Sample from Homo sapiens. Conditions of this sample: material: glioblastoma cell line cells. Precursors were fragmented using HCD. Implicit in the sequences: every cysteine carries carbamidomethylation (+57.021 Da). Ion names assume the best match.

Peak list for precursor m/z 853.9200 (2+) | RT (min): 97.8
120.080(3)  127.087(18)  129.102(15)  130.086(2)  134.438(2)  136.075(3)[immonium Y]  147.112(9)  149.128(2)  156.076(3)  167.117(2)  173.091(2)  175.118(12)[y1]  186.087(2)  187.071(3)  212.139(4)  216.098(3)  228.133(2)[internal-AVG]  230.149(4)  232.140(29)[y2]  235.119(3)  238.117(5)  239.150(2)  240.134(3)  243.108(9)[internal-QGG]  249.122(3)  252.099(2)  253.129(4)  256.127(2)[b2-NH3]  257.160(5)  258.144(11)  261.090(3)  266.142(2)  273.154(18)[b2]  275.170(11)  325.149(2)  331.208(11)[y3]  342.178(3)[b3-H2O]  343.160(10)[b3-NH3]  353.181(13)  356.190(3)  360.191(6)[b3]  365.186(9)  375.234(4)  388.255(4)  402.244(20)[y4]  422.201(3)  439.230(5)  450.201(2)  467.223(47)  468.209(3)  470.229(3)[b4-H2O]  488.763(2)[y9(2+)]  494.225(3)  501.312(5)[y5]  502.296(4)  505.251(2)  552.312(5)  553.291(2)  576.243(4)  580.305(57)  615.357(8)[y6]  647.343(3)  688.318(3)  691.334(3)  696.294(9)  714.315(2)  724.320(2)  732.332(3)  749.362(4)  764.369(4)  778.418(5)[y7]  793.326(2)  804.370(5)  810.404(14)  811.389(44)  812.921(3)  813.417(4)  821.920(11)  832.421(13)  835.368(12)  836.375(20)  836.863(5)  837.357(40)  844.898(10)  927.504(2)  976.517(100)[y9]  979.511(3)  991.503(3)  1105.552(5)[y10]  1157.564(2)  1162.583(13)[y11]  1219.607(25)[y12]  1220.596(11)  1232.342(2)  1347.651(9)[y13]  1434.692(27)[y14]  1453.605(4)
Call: (carb)-TKSQGGEPTYNVAVGR
Posterior probability: 0.99
Competing matches: none
Modified residues: carbamylation on the N-terminus
Molecular formula: C71H115N23O26
Calculated mass: 1705.8384 Da
Precursor error: -7.6 ppm
Taxon: Homo sapiens